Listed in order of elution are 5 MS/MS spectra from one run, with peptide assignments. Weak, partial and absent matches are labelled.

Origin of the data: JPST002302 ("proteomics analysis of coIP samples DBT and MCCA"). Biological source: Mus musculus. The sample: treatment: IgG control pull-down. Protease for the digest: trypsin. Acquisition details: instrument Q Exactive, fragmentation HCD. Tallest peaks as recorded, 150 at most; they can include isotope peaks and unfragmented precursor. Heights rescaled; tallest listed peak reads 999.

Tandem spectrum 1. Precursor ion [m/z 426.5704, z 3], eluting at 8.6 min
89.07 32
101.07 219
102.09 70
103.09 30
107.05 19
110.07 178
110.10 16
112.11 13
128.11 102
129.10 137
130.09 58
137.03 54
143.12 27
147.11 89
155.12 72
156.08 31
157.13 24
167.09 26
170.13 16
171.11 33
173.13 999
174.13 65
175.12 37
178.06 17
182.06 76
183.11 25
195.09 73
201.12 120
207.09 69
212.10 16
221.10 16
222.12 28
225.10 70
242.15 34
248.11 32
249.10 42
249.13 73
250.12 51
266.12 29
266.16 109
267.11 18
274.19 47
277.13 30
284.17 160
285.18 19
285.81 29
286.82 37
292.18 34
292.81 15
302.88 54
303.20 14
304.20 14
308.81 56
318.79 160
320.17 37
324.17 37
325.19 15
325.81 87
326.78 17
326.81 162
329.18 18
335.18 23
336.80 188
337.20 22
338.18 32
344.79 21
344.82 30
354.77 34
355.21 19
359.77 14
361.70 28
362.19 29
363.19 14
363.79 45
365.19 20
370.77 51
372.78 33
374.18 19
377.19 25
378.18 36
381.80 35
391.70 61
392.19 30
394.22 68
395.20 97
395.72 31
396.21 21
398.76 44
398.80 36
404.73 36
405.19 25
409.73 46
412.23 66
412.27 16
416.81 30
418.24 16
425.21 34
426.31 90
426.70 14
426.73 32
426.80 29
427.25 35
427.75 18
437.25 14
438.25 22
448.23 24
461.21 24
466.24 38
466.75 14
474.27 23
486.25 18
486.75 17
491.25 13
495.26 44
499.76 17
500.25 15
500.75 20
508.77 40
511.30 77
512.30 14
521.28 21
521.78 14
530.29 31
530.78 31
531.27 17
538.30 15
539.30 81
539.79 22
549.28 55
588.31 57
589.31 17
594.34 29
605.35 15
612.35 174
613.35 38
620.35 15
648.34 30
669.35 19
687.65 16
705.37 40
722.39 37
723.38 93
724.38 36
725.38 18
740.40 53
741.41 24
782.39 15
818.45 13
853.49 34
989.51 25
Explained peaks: 101.07 [immonium Q], 110.07 [immonium H], 129.10 [y1-18], 130.09 [y1-17], 143.12 [internal-VA-28], 147.11 [y1], 171.11 [internal-VA], 173.13 [a2], 174.13 [a2 13C], 183.11 [b2-18], 201.12 [b2], 225.10 [internal-AH(+15.99)], 242.15 [internal-IQ], 266.12 [internal-QH], 266.16 [y2-18], 284.17 [y2], 285.18 [y2 13C], 324.17 [internal-VAH(+15.99)], 329.18 [internal-QTV], 338.18 [internal-AH(+15.99)I], 361.70 [y6-18^2], 362.19 [y6-17^2], 365.19 [internal-VQH], 394.22 [y3-18], 395.20 [y3-17], 396.21 [y3-17 13C], 412.23 [y3], 418.24 [y7-18^2], 437.25 [internal-VAH(+15.99)I], 466.24 [internal-AH(+15.99)IQ], 495.26 [y8-17^2], 511.30 [y4], 512.30 [y4 13C], 530.29 [y9-18^2], 530.78 [y9-17^2], 538.30 [b5], 539.30 [y9^2], 539.79 [y9^2 13C], 594.34 [y5-18], 612.35 [y5], 613.35 [y5 13C], 648.34 [b6-18], 722.39 [y6-18], 723.38 [y6-17], 724.38 [y6-17 13C], 740.40 [y6], 741.41 [y6 13C], 853.49 [y7], 989.51 [y8-17]
Potential peptides:
  TVAH(+15.99)IQTVQHK (confidence 75%)
  none of these (confidence 25%)
Precursor neutral mass: 1276.689 Da

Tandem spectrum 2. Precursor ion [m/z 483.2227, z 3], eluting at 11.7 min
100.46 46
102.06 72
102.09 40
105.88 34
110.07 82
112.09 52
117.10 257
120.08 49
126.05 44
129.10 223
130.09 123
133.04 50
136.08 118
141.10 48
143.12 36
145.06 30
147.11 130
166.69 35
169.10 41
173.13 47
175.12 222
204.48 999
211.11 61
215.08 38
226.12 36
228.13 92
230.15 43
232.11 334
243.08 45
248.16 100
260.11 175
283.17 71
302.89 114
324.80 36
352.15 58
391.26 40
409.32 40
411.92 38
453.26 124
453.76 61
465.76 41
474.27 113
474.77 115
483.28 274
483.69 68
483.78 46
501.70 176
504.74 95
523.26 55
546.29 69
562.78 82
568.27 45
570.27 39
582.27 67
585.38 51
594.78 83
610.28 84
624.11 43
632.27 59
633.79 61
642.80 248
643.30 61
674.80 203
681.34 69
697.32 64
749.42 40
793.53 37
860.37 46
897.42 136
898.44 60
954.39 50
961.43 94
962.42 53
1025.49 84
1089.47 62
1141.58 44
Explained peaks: 129.10 [y1-18], 130.09 [y1-17], 133.04 [immonium C(cam)], 147.11 [y1], 230.15 [y2-18], 232.11 [a2], 248.16 [y2], 260.11 [b2], 352.15 [internal-TVE(+21.98)], 523.26 [y5], 546.29 [y6-64], 562.78 [y11-64^2], 570.27 [b5-18], 594.78 [y11^2], 610.28 [y6], 642.80 [y12-64^2], 643.30 [y12-64^2 13C], 674.80 [y12^2], 860.37 [y8], 897.42 [y9-64], 961.43 [y9], 962.42 [y9 13C], 1025.49 [y10-64], 1089.47 [y10]
Potential peptides:
  VC(+57.02)VQTVESGAM(+15.99)TK with a sodium ion in place of a proton (+21.982 Da) (unlocalised) (confidence 90%)
From protein: Isocitrate dehydrogenase [NADP], mitochondrial (Idh2, P54071) | Protein's organism: Mus musculus | Precursor neutral mass: 1446.646 Da

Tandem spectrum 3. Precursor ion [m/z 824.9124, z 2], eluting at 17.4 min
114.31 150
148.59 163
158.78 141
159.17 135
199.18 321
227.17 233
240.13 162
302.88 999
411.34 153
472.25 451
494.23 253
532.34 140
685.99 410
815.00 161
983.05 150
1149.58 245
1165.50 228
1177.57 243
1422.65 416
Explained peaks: 199.18 [a2], 227.17 [b2], 472.25 [y4], 1149.58 [a12], 1165.50 [y11], 1177.57 [b12], 1422.65 [y14]
Potential peptides:
  LIASVADDEAAVPNNK + a sodium ion in place of a proton (+21.982 Da) (site open) (confidence 40%)
  none of these (confidence 60%)
Precursor neutral mass: 1647.810 Da

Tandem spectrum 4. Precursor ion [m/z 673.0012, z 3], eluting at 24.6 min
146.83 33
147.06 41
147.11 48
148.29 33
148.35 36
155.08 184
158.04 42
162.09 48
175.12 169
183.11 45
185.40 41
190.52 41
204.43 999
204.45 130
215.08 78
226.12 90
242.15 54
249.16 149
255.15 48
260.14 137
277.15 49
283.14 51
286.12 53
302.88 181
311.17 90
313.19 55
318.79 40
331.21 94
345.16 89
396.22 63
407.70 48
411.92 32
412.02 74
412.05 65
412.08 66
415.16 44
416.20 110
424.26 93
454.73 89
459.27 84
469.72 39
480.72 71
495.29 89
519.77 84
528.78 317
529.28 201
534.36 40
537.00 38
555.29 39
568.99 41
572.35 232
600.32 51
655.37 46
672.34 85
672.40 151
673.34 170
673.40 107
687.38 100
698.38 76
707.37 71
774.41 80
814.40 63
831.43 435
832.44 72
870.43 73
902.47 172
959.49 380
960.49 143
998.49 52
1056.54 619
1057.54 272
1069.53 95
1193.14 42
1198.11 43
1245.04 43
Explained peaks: 147.06 [a1], 155.08 [internal-PG], 175.12 [y1], 226.12 [internal-PGA], 242.15 [internal-LQ], 260.14 [a2], 283.14 [internal-PGAG], 313.19 [internal-GAIA], 331.21 [y3], 345.16 [b3], 416.20 [b4], 459.27 [y4], 519.77 [y11-18^2], 528.78 [y11^2], 529.28 [y11^2 13C], 572.35 [y5], 600.32 [b6], 687.38 [y6], 774.41 [y7], 814.40 [b8-18], 831.43 [y8], 832.44 [y8 13C], 902.47 [y9], 959.49 [y10], 960.49 [y10 13C], 1056.54 [y11], 1057.54 [y11 13C]
Potential peptides:
  C(+71.04)IGAIAMTEPGAGSDLQGVR (confidence 70%)
  none of these (confidence 30%)
Precursor neutral mass: 2015.982 Da

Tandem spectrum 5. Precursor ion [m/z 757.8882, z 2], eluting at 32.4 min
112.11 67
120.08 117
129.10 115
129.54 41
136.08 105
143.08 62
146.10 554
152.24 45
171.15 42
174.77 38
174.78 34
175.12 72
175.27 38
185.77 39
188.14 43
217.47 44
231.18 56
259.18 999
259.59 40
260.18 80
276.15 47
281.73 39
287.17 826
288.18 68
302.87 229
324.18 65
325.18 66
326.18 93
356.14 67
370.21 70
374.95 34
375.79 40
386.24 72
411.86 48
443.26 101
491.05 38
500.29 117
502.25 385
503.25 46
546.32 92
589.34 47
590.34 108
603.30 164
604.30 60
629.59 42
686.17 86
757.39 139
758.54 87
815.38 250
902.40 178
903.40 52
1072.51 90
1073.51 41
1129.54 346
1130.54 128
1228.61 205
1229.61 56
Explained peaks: 112.11 [a1], 120.08 [immonium F], 129.10 [y1-18], 259.18 [a2], 260.18 [a2 13C], 276.15 [y2], 287.17 [b2], 288.18 [b2 13C], 356.14 [internal-PEE], 386.24 [b3], 443.26 [b4], 500.29 [b5], 502.25 [y4], 503.25 [y4 13C], 603.30 [y5], 604.30 [y5 13C], 815.38 [y7], 902.40 [y8], 903.40 [y8 13C], 1072.51 [y10], 1073.51 [y10 13C], 1129.54 [y11], 1130.54 [y11 13C], 1228.61 [y12], 1229.61 [y12 13C]
Potential peptides:
  (+26.02)-IFVGGLSPDTPEEK (confidence 85%)
  none of these (confidence 15%)
Mods: an acetaldehyde adduct on the N-terminus | Precursor error: -3.0 ppm | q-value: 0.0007 | From protein: Heterogeneous nuclear ribonucleoprotein D0 (Hnrnpd, Q60668) | Protein's organism: Mus musculus | Precursor neutral mass: 1513.762 Da